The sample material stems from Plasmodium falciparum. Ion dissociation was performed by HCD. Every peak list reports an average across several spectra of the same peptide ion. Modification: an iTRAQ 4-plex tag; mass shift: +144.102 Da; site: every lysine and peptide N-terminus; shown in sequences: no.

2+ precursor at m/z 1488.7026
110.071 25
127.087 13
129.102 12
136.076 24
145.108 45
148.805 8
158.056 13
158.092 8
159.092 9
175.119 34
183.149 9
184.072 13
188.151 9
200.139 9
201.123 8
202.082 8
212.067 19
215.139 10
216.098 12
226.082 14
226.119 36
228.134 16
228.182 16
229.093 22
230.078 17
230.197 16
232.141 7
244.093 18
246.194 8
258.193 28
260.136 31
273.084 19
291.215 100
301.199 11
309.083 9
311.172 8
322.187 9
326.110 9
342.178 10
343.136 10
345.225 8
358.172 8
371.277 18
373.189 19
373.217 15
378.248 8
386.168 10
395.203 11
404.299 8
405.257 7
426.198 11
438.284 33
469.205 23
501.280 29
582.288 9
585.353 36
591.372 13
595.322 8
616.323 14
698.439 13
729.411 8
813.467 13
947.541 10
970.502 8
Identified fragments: 291.215 = y1, 438.284 = y2, 585.353 = y3, 698.439 = y4, 813.467 = y5, 260.136 = b1, 373.217 = b2, 501.280 = b3, 970.502 = b7, 232.141 = a1, 345.225 = a2, 342.178 = internal NIN, 343.136 = internal NNN, 145.108 = tag ion
What it could be:
  DIQNINQNNNIVGS(+79.97)DQGDDIFFK	highly likely
Theoretical neutral mass: 2975.3906 Da
Intensity explained: 34%
Bonds covered: 9 of 22
Residues the ladder does not order: N4-Q7, N8-D18